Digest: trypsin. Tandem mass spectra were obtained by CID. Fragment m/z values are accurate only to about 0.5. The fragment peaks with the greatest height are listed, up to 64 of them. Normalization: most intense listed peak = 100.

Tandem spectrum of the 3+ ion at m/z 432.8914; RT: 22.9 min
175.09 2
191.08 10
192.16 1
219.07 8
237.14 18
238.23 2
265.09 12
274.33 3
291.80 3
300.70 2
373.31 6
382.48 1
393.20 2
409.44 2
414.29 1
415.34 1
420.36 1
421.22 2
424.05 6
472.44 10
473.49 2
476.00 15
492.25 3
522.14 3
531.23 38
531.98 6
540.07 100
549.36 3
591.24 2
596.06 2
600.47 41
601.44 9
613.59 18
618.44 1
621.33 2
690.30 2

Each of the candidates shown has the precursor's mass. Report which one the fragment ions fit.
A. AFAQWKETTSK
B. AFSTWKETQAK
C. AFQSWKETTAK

Option C: AFQSWKETTAK.

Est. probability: 99%
Labelled peaks: 191.08 [a2]; 219.07 [b2]; 476.00 [y8++]; 540.07 [y9++]; 549.36 [y5]; 613.59 [y10++]